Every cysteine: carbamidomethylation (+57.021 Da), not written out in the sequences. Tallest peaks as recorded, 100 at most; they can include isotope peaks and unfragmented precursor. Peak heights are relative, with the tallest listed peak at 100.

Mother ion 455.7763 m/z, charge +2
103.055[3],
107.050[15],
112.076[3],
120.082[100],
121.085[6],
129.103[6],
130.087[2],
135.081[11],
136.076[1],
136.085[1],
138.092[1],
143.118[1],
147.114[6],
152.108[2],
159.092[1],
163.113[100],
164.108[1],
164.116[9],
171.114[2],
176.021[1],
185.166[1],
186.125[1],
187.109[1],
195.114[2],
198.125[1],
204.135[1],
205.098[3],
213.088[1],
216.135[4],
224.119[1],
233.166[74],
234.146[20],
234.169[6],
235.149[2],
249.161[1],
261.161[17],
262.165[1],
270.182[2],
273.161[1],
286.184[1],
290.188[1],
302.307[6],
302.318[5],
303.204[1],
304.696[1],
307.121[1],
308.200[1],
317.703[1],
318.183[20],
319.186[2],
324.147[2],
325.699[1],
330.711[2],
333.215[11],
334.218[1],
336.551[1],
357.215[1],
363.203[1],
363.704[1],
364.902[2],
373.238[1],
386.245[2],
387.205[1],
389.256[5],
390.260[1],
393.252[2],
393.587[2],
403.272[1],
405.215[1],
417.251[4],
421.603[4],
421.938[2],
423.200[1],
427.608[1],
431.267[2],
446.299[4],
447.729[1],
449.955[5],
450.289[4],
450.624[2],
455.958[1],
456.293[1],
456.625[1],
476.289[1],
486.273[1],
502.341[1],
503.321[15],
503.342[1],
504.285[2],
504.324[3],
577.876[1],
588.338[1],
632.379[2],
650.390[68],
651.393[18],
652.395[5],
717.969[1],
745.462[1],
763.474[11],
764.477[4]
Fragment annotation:
y1	147.114
y2	234.146
y3	333.215
y4	446.299
y5	503.321
y6	650.390
y6++	325.699
y7	763.474
b2	261.161
y1-H2O	129.103
y1-NH3	130.087
y2-H2O	216.135
y6-H2O	632.379
y7-H2O	745.462
y7-H2O++	373.238
a2	233.166
int GL-CO	143.118
int GL	171.114
int VS	187.109
int FG	205.098
int GLV	270.182
int LFG	318.183
int GLVS	357.215
int FGLV	417.251
int LFGL	431.267
imm F	120.082
imm F iso1	121.085
a2 iso1	234.169
y2 iso1	235.149
b2 iso1	262.165
int LFG iso1	319.186
y3 iso1	334.218
y5 iso1	504.324
y6 iso1	651.393
y6 iso2	652.395
y7 iso1	764.477
Plausible peptides:
- FLFGLVSK 0.99
Chemical formula: C46H71N9O10
Calculated mass: 909.5324 Da
Explained intensity: 65%
Bond coverage: 7 of 7
Measured neutral mass: 909.538 Da
Order taken from the database: none

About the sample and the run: Taxon: Bos taurus. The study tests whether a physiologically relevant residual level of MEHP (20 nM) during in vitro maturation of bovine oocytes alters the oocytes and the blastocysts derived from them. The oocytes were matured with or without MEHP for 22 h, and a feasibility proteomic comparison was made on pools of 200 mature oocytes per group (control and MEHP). Sample conditions: material: in vitro matured oocytes (pool of 200). Proteolysis: trypsin. Note that the instrument was Q Exactive.